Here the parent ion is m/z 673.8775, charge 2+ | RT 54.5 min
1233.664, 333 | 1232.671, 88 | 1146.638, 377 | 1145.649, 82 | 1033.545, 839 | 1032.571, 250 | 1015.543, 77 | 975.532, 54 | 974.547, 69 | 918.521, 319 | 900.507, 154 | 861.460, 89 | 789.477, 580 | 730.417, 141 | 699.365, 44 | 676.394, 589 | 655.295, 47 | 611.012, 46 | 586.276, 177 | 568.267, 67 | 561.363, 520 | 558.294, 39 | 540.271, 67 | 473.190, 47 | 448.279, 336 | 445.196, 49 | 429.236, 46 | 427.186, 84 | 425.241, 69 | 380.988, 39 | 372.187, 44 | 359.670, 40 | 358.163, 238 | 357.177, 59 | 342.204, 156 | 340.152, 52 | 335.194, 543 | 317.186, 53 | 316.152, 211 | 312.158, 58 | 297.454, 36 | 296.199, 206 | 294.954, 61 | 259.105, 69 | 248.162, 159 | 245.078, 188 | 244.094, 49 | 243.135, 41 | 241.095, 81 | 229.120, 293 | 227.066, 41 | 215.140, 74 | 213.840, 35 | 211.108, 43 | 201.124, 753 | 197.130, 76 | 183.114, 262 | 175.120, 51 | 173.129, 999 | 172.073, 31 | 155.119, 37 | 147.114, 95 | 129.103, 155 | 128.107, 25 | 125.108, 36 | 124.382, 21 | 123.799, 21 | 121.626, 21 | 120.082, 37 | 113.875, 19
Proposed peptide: ISLDQ[+0.9840]IDLLSTK [almost certain]
Mods: deamidation on Q5; Molecular formula: C59H103N13O22; Explained intensity: 78%; Taxon: Homo sapiens; Measured neutral mass: 1345.740 Da; Order not shown by the fragments: none
Explained peaks:
| m/z | ion |
|---|---|
| 147.11 | y1 |
| 248.16 | y2 |
| 335.19 | y3 |
| 448.28 | y4 |
| 561.36 | y5 |
| 676.39 | y6 |
| 789.48 | y7 |
| 918.52 | y8 |
| 1033.55 | y9 |
| 1146.64 | y10 |
| 1233.66 | y11 |
| 201.12 | b2 |
| 429.24 | b4 |
| 129.10 | y1-18 |
| 317.19 | y3-18 |
| 900.51 | y8-18 |
| 1015.54 | y9-18 |
| 183.11 | b2-18 |
| 296.20 | b3-18 |
| 540.27 | b5-18 |
| 173.13 | a2 |
| 215.14 | int Q[+0.9840]I-28 |
| 229.12 | int LD |
| 243.14 | int Q[+0.9840]I |
| 245.08 | int DQ[+0.9840] |
| 316.15 | int SLD |
| 342.20 | int IDL |
| 358.16 | int LDQ[+0.9840] |
| 445.20 | int SLDQ[+0.9840] |
| 473.19 | int DQ[+0.9840]ID |

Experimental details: Source species: Homo sapiens. enzyme=trypsin. Note that fragmentation was by HCD.